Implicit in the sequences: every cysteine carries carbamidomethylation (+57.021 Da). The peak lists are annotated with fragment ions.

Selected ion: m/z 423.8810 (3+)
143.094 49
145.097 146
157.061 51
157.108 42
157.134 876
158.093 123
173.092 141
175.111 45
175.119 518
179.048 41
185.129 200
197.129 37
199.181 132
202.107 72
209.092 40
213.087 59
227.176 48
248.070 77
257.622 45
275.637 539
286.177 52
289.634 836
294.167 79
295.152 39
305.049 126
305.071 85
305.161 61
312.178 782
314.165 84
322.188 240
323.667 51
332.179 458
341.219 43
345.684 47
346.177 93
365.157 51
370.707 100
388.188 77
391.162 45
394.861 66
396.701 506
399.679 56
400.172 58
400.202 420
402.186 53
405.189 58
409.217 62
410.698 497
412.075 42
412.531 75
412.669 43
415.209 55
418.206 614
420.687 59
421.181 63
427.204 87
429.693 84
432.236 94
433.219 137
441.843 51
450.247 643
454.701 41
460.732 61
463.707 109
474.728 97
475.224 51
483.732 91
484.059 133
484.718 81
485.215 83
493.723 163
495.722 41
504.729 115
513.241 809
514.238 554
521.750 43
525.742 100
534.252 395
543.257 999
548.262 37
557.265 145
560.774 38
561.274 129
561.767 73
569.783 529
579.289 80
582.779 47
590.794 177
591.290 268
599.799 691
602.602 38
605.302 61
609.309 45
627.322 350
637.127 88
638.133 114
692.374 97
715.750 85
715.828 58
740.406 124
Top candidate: none found
Measured neutral mass: 1268.621 Da

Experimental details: Species sampled: Mus musculus. Recorded for this sample: material: cerebrospinal fluid. The proteins had been digested by trypsin. Which instrument and fragmentation? Q Exactive HF and HCD.